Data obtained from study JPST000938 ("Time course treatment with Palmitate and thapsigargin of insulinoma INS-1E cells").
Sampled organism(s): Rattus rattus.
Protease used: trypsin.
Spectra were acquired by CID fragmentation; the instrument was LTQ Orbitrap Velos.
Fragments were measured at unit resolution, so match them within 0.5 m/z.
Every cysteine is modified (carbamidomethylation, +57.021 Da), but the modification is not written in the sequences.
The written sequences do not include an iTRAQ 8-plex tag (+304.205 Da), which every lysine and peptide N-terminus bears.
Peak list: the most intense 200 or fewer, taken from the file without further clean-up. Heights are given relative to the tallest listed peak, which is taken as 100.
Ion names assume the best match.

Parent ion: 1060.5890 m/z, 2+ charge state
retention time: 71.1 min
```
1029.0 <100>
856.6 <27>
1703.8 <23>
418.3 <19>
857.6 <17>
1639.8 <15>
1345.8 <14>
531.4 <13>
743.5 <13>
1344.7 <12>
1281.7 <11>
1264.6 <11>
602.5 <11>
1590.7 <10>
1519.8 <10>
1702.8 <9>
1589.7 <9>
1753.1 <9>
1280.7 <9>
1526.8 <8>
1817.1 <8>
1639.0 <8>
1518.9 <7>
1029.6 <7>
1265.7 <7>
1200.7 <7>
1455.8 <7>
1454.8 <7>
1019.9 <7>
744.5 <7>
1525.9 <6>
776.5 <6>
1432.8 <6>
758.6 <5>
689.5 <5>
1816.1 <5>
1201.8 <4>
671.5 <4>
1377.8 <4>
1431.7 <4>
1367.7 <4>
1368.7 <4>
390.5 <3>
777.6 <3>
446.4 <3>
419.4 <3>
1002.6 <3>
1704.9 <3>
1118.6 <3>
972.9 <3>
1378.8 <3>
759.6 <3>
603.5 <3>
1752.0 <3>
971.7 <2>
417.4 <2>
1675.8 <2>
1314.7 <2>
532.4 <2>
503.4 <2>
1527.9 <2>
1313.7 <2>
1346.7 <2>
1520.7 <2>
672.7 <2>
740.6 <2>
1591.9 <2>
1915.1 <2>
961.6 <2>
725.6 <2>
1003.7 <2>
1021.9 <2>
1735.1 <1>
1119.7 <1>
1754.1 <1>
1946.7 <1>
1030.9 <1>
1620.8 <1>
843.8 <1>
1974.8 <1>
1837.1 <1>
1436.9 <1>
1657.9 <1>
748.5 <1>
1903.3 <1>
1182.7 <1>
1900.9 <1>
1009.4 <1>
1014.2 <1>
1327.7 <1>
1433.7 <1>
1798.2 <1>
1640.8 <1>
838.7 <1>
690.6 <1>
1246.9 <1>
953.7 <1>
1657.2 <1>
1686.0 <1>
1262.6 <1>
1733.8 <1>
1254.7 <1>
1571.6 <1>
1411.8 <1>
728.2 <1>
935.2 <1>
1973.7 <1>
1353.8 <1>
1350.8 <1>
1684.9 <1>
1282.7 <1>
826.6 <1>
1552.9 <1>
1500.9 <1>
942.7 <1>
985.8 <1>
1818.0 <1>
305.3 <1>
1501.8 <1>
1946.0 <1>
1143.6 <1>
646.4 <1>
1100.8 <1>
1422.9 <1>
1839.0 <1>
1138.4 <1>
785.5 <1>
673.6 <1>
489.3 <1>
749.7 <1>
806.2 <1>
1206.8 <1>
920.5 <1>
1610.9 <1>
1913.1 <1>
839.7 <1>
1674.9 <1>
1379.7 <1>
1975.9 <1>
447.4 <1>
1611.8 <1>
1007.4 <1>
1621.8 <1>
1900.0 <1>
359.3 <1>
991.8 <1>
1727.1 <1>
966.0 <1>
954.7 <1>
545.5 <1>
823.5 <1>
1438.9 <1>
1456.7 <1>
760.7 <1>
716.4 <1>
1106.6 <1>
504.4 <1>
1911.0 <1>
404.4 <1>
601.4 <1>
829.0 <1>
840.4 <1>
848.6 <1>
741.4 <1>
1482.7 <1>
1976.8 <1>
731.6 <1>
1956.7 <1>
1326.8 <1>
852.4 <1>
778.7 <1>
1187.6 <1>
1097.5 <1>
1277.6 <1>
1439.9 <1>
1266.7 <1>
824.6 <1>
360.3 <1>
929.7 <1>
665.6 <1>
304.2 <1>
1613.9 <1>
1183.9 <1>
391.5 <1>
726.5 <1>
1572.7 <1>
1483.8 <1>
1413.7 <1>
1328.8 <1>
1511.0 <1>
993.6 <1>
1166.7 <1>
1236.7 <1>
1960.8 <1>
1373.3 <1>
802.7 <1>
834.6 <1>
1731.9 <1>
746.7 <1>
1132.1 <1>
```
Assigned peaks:
390.5 a1
418.3 b1
419.4 b1 iso1
446.4 y4
447.4 y4 iso1
531.4 b2
532.4 b2 iso1
602.5 b3
603.5 b3 iso1
671.5 b4-H2O
689.5 b4
690.6 b4 iso1
743.5 y7
744.5 y7 iso1
758.6 b5-H2O
759.6 b5-H2O iso1
776.5 b5
777.6 b5 iso1
856.6 y8
857.6 y8 iso1
1002.6 b7
1003.7 b7 iso1
1118.6 y10
1119.7 y10 iso1
1264.6 b9
1265.7 b9 iso1
1344.7 y12
1377.8 b10
1378.8 b10 iso1
1431.7 y13
1518.9 y14
1589.7 y15
1590.7 y15 iso1
1702.8 y16
Proposed peptides: {"IIASSPEM[Oxidation]DLPTVSALR": "good"}
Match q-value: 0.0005